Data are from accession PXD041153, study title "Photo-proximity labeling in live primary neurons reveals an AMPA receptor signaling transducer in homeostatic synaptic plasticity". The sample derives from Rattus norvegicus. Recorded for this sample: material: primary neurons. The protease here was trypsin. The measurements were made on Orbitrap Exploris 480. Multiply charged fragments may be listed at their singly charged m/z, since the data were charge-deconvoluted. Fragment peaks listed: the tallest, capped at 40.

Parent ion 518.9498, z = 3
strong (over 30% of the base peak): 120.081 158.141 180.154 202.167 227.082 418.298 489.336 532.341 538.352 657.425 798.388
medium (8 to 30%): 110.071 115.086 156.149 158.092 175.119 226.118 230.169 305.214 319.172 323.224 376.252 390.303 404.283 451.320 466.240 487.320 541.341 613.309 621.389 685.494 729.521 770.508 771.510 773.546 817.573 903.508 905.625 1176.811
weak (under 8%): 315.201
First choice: [TMTpro]-LNPQNAFFSGR, 99%
Modifications: a TMTpro tag on the N-terminus
Molecular formula: C64[13C]7H108N18[15N]2O19
Theoretical neutral mass: 1553.8275 Da
Error: +0.0 ppm
Matched intensity: 30%
Bond coverage: 7 of 10
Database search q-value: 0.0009
From protein: Peroxisomal multifunctional enzyme type 2 (Hsd17b4, P97852)
Residues: 702-712
Organism: Rattus norvegicus
Observed mass: 1553.828 Da
Peak annotations:
immonium F 120.081
y1-NH3 158.092
y1 175.119
tag ion 305.214
y3 319.172
a1 390.303
b1 418.298
y4 466.240
b2 532.341
y5 613.309
y7 798.388